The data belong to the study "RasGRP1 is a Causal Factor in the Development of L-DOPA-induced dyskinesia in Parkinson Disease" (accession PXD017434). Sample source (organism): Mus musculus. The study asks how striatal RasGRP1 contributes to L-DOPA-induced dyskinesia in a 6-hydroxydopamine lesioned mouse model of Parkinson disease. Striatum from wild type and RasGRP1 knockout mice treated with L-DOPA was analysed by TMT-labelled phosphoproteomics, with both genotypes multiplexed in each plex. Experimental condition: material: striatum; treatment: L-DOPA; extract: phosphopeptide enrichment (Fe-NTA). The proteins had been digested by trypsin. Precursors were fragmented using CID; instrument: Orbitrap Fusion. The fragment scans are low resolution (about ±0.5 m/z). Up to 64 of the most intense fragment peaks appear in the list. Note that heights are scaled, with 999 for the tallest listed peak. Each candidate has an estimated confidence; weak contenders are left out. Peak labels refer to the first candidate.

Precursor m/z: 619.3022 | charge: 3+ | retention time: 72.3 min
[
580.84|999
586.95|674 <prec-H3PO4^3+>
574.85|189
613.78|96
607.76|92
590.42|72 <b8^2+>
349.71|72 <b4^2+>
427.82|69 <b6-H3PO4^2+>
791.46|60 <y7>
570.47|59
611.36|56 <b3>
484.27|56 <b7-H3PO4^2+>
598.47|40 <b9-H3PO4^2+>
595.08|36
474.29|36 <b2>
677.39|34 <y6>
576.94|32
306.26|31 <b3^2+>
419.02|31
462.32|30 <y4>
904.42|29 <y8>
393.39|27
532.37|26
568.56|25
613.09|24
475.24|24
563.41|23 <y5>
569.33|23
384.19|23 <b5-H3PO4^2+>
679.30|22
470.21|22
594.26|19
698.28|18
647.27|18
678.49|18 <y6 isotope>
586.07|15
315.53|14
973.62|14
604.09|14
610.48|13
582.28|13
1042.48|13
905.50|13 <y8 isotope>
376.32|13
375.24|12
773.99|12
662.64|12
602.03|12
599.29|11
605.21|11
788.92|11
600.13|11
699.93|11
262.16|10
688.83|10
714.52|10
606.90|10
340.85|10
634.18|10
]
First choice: [TMT6plex]-LMHSS[Phospho]SLNNTSISR [50%]; else [TMT6plex]-LMHSSS[Phospho]LNNTSISR [35%]; else [TMT6plex]-LMHS[Phospho]SSLNNTSISR [10%]
Localization is not certain.
Organism: Mus musculus